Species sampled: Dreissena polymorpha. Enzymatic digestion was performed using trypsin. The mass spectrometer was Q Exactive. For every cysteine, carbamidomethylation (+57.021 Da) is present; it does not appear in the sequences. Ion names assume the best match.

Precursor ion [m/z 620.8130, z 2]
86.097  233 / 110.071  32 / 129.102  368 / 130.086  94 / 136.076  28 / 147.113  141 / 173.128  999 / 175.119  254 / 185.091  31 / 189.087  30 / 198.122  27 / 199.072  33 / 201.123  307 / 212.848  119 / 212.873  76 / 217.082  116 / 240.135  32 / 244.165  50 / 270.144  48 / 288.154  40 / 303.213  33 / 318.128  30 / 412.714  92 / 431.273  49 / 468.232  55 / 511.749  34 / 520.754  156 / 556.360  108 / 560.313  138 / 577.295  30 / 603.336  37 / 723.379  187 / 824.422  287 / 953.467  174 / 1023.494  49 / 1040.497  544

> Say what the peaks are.
86.097 immonium L/I | 136.076 immonium Y | 173.128 a2+ | 175.119 y1+ | 189.087 internal SE-CO | 199.072 internal SE-H2O | 201.123 b2+ | 217.082 internal SE | 270.144 b3-H2O+ | 288.154 b3+ | 303.213 y2+ | 318.128 internal SET | 412.714 y6++ | 431.273 y3+ | 468.232 y7-H2O++ | 511.749 y8-H2O++ | 520.754 y8++ | 560.313 y4+ | 577.295 y9++ | 723.379 y5+ | 824.422 y6+ | 953.467 y7+ | 1040.497 y8+

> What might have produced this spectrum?
SLSETYEQKR
Estimated probability: 99%

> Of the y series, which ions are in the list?
y1, y2, y3, y4, y5, y6, y7, y8 and y9.

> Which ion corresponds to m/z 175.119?
Assignment for m/z 175.119: y1+, i.e. the last residue (R), charge 1+.

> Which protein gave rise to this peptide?
Septin (DPMN_159526, A0A9D4IMX2), residues 337 to 346.